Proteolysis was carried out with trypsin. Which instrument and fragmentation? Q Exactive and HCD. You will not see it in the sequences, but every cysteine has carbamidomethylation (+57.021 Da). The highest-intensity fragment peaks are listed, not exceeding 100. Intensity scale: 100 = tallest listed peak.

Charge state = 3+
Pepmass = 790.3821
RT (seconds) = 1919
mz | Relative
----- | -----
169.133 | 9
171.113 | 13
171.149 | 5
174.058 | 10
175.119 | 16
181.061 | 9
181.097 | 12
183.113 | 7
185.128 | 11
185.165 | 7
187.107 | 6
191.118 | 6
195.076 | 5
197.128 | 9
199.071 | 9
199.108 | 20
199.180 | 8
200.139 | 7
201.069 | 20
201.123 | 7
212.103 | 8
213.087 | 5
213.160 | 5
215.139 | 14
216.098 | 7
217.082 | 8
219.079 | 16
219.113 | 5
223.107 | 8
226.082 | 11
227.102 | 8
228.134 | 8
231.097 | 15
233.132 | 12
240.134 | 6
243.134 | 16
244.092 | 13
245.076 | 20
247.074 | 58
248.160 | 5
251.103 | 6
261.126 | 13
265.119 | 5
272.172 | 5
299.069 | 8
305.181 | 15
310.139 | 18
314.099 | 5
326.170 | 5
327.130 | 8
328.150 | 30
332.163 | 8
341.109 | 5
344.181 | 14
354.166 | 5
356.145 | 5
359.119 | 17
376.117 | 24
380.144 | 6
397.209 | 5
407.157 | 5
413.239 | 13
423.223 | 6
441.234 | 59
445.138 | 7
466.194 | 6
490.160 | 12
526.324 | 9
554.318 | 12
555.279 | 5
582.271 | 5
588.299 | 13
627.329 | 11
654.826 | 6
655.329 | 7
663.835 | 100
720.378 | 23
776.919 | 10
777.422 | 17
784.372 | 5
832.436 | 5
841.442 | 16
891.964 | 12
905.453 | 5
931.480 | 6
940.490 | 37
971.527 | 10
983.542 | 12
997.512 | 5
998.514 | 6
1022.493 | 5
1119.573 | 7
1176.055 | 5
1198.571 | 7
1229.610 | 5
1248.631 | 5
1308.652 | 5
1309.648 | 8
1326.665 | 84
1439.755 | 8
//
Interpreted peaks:
248.160 y2
305.181 y3
588.299 y6
971.527 y9
1229.610 y11
1326.665 y12
663.835 y12²⁺
1439.755 y13
720.378 y13²⁺
776.919 y14²⁺
841.442 y15²⁺
891.964 y16²⁺
940.490 y17²⁺
997.512 y18²⁺
247.074 b2
376.117 b3
490.160 b4
1308.652 y12-H2O
1309.648 y12-NH3
654.826 y12-H2O²⁺
832.436 y15-H2O²⁺
931.480 y17-H2O²⁺
219.079 a2
784.372 parent-H2O³⁺
171.113 internal PT-CO
181.097 internal PT-H2O
199.108 internal PT
212.103 internal NP
213.087 internal TE-H2O
215.139 internal EL-CO
216.098 internal EN-CO
217.082 internal DE-CO
226.082 internal EN-H2O
227.102 internal PE
231.097 internal TE
243.134 internal EL
244.092 internal EN
245.076 internal DE
310.139 internal PTE-H2O
326.170 internal TEL-H2O
328.150 internal PTE
341.109 internal DEN-H2O
344.181 internal TEL
356.145 internal PEE
359.119 internal DEN
441.234 internal PTEL
554.318 internal PTELI
655.329 y12-H2O²⁺+i
777.422 y14²⁺+i
Assignment: MDENPTELIPEELRNPGEGTK 99%
Elemental formula: C99H161N27O38S | Mass error: +1.2 ppm | Share of listed intensity explained: 69% | Bond coverage: 13 of 20 | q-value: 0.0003 | Measured neutral mass: 2368.124 Da | Order not fixed by the main ion series: M1-D2, L13-N15, P16-E18, T20-K21